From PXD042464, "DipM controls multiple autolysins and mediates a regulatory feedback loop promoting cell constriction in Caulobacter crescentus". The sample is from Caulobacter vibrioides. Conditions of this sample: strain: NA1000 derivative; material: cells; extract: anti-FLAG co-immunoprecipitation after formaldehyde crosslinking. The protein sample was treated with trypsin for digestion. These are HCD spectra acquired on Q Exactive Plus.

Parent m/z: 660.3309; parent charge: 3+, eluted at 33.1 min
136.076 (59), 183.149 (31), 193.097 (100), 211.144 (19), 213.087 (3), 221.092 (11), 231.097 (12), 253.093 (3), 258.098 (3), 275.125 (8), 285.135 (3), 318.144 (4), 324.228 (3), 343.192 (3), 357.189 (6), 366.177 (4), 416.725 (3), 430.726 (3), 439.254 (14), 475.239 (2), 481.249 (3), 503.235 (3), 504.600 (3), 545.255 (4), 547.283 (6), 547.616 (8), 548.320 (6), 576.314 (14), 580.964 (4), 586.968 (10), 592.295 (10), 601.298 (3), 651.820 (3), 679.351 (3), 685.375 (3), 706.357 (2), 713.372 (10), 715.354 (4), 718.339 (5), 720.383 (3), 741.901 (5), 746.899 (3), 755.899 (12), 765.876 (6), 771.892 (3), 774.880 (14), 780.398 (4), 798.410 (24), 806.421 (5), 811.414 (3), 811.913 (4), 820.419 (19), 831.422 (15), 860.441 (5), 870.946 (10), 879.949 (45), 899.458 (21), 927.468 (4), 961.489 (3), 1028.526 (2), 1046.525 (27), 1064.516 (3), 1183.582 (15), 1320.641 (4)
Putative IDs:
1. GYPLLDHHFTPRPGAAET	99%
Modified residues: none
Error: +0.6 ppm
Intensity explained: 78%
Protein match: Soluble lytic murein transglycosylase SdpA (sdpA, A0A0H3C7P1)
Residues: 512-529
Measured neutral mass: 1977.971 Da
Order not fixed by the main ion series: G1-Y2, P11-R12, P13-T18
Matched peaks: y6 (545.255); y8 +PR (798.410); y9 +T (899.458); y10 +F (1046.525); y11 +H (1183.582); y11++ (592.295); y12 +H (1320.641); y13++ +D (718.339); y14++ +L (774.880); y15++ +L (831.422); y16++ +P (879.949); y16+++ (586.968); b2 +GY (221.092); b3 +P (318.144); y2-H2O (231.097); y8-H2O (780.398); y12-H2O++ (651.820); y14-H2O++ (765.876); y16-H2O++ (870.946); a2 (193.097); PL-CO internal (183.149); PL internal (211.144); DH internal (253.093); HH internal (275.125); HF internal (285.135); PLL internal (324.228); LDH internal (366.177); PLLD internal (439.254); LDHH internal (503.235); PLLDH internal (576.314); PLLDHH internal (713.372); imm. Y (136.076)